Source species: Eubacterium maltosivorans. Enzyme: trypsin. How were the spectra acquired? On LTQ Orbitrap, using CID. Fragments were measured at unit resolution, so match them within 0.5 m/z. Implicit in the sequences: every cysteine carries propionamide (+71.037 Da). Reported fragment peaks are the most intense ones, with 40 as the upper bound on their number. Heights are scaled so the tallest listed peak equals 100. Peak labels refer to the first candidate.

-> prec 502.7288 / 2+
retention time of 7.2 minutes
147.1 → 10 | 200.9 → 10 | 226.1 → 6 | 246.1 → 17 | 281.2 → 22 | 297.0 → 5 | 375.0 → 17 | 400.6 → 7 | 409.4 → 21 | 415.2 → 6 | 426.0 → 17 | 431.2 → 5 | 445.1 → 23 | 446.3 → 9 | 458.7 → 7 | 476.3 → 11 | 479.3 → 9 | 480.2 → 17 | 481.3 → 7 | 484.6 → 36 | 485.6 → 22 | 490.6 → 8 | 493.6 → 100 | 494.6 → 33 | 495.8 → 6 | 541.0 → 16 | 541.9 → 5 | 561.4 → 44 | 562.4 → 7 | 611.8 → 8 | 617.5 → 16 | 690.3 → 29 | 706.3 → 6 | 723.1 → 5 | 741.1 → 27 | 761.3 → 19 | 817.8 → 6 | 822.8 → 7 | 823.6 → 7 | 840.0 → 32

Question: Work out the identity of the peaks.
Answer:
y_1 +K: 147.1
y_2 +V: 246.1
y_3 +E: 375.0
y_5 +DA: 561.4
y_5++: 281.2
y_6 +E: 690.3
y_7 +A: 761.3
b_2-H2O: 226.1
b_3-H2O: 297.0
b_4-H2O: 426.0
b_5-H2O: 541.0
b_7-H2O: 741.1
parent-H2O++: 493.6
b_5-H2O M+1: 541.9
y_5 M+1: 562.4

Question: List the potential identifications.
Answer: ENAEDAEVK
Estimated probability: 0.99
Competing matches: none in contention